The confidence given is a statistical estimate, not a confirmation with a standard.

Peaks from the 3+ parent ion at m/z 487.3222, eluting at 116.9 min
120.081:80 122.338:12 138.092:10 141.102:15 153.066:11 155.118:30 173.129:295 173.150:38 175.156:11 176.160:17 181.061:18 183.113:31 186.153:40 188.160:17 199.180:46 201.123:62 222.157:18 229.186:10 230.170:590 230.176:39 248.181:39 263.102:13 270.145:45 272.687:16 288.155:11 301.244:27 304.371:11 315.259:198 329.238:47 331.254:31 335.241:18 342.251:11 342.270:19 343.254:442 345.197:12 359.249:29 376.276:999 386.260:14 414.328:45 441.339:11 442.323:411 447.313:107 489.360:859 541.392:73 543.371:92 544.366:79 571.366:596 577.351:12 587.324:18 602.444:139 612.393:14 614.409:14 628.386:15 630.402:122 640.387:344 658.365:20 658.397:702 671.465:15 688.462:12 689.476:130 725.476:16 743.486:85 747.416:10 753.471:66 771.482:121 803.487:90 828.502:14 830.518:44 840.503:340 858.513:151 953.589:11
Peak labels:
376.28 y1
489.36 y2
602.44 y3
689.48 y4
343.25 b1
442.32 b2
571.37 b3
658.40 b4
771.48 b5
858.51 b6
359.25 y1-NH3
671.47 y4-H2O
640.39 b4-H2O
753.47 b5-H2O
840.50 b6-H2O
953.59 b7-H2O
315.26 a1
414.33 a2
543.37 a3
630.40 a4
743.49 a5
830.52 a6
173.13 int SL-CO
183.11 int SL-H2O
201.12 int SL
270.15 int SLS-H2O
288.16 int SLS
230.17 cleaved tag
Top hit: [TMT6plex]-IVESLSLLK[TMT6plex] - 99%
Mods: a TMT 6/10/11-plex tag on the N-terminus and a TMT 6/10/11-plex tag on K9
Elemental formula: C62[13C]8H124N12[15N]2O18
Calculated mass: 1458.9427 Da
Bonds covered: 8 of 8
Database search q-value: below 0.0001
Protein match: Dynamin-like GTPase OPA1, mitochondrial (OPA1, O60313)
Organism: Homo sapiens
Precursor neutral mass: 1458.945 Da

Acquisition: The analysed material came from Homo sapiens. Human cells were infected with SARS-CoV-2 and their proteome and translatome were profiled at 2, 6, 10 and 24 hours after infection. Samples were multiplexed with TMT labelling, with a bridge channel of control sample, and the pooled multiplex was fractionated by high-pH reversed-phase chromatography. The sample: run type: fraction series; material: cells; fraction: 7. Digest: trypsin. Instrument and fragmentation method: Q Exactive HF, HCD.